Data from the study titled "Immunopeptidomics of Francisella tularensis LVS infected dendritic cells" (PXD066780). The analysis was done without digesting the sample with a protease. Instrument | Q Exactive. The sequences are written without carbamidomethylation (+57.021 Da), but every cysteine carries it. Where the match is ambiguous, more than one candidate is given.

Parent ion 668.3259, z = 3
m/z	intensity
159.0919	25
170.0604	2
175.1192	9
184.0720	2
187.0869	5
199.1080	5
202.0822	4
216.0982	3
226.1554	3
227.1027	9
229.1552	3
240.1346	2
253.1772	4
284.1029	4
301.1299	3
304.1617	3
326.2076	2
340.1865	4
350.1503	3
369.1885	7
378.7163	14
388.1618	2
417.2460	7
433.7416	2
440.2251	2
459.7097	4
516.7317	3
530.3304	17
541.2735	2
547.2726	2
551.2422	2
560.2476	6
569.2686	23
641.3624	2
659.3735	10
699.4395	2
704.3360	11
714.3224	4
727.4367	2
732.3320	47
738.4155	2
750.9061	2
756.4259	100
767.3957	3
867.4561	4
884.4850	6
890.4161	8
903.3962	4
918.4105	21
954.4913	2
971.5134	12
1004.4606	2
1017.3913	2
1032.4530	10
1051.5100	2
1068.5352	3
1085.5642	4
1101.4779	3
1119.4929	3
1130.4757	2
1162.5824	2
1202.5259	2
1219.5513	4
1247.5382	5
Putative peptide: RPDAEYWNSQPEILER (99%)
Modifications: none
Formula: C88H131N25O29
Monoisotopic mass: 2001.9545 Da
Precursor error: +0.7 ppm
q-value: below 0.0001
Ions assigned: 159.0919 -> imm. W; 175.1192 -> y1; 184.0720 -> internal-NS-H2O; 199.1080 -> internal-PE-CO; 202.0822 -> internal-NS; 216.0982 -> internal-SQ; 227.1027 -> internal-PE; 301.1299 -> internal-WN; 304.1617 -> y2; 340.1865 -> internal-PEI; 350.1503 -> internal-YW; 369.1885 -> b3; 378.7163 -> y6^2; 388.1618 -> internal-WNS; 417.2460 -> y3; 433.7416 -> y7-H2O^2; 440.2251 -> b4; 459.7097 -> b7^2; 516.7317 -> b8^2; 530.3304 -> y4; 541.2735 -> a5; 551.2422 -> b9-H2O^2; 560.2476 -> b9^2; 569.2686 -> b5; 641.3624 -> y5-H2O; 659.3735 -> y5; 704.3360 -> a6; 714.3224 -> b6-H2O; 732.3320 -> b6; 738.4155 -> y6-H2O; 756.4259 -> y6; 867.4561 -> y7-NH3; 884.4850 -> y7; 890.4161 -> a7; 918.4105 -> b7; 954.4913 -> y8-NH3; 971.5134 -> y8; 1004.4606 -> a8; 1032.4530 -> b8; 1068.5352 -> y9-NH3; 1085.5642 -> y9; 1101.4779 -> b9-H2O; 1119.4929 -> b9; 1219.5513 -> a10; 1247.5382 -> b10